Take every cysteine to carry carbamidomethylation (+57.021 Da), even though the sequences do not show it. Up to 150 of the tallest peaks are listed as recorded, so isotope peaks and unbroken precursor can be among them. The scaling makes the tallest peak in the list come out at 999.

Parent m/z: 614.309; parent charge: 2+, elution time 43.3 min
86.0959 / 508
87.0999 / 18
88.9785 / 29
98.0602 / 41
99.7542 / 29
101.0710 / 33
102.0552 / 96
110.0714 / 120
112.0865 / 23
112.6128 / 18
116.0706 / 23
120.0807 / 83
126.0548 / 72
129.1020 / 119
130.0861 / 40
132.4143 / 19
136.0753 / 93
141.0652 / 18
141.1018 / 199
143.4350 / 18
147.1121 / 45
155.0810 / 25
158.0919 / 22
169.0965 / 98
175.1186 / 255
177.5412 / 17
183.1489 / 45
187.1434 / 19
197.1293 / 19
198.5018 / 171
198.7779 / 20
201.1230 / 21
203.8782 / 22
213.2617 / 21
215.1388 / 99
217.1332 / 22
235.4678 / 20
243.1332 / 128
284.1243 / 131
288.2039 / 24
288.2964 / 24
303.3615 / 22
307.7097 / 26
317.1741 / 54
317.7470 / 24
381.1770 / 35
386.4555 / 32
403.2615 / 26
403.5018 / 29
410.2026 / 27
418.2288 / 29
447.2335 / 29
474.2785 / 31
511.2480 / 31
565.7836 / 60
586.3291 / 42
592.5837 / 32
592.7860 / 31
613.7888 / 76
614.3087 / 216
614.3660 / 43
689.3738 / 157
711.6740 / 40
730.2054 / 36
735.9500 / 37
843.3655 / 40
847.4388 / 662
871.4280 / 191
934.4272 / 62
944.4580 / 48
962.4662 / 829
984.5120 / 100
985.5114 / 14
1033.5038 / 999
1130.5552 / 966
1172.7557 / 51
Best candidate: PPADGTSQWLR
Match confidence: 0.99
Calculated monoisotopic mass: 1226.6044 Da | Share of listed intensity explained: 67% | Measured neutral mass: 1226.603 Da | Order not shown by the fragments: G5-T6, S7-Q8
Annotated peaks:
| m/z | ion |
|---|---|
| 86.10 | immonium L/I |
| 87.10 | immonium L/I isotope |
| 101.07 | immonium Q |
| 112.09 | immonium R-NH3 |
| 141.10 | internal PA-CO |
| 158.09 | y1-NH3 |
| 169.10 | internal PA |
| 175.12 | y1 |
| 284.12 | internal PAD |
| 288.20 | y2 |
| 381.18 | b4 |
| 474.28 | y3 |
| 565.78 | y10++ |
| 614.31 | prec++ |
| 689.37 | y5 |
| 847.44 | y7 |
| 944.46 | y8-H2O |
| 962.47 | y8 |
| 1033.50 | y9 |
| 1130.56 | y10 |

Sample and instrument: The sample comes from Schistosoma mansoni. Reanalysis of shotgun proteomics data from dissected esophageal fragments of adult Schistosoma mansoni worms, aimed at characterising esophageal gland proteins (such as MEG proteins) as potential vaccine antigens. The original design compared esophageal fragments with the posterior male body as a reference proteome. The sample: material: esophageal fragment of adult worm; time: adult, 45 days after mouse infection. Protein digestion was performed with trypsin. Acquisition was done on Q Exactive HF.